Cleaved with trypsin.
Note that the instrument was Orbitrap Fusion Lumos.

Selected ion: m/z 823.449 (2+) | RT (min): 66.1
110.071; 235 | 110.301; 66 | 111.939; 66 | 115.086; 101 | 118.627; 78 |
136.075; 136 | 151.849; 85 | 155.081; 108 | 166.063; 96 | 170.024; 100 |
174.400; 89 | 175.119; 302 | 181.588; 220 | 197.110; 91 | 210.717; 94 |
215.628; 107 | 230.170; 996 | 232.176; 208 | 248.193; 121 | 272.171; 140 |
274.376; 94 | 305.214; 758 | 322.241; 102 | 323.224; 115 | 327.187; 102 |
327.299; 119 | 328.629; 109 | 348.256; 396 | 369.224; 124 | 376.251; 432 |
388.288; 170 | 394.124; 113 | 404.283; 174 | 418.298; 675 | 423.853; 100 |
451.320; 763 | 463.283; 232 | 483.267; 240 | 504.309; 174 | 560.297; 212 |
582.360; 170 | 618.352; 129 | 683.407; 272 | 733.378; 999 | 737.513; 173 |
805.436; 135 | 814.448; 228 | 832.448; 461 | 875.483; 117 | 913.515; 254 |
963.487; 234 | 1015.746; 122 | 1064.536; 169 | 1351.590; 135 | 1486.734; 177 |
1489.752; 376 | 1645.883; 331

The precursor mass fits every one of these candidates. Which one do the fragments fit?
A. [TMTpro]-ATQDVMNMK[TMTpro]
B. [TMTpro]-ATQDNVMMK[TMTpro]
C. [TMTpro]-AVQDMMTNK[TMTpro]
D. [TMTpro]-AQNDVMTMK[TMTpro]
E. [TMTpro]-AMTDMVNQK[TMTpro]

D: [TMTpro]-AQNDVMTMK[TMTpro]. b and y ions that find a matching peak: 4 for A, 4 for B, 2 for C, 12 for D and 2 for E.

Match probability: 99%
What each peak is: 305.214 (cleaved tag); 348.256 (a1); 376.251 (b1); 451.320 (y1); 504.309 (b2); 582.360 (y2); 618.352 (b3); 683.407 (y3); 733.378 (b4); 814.448 (y4); 832.448 (b5); 913.515 (y5); 963.487 (b6); 1064.536 (b7); 1645.883 (precursor)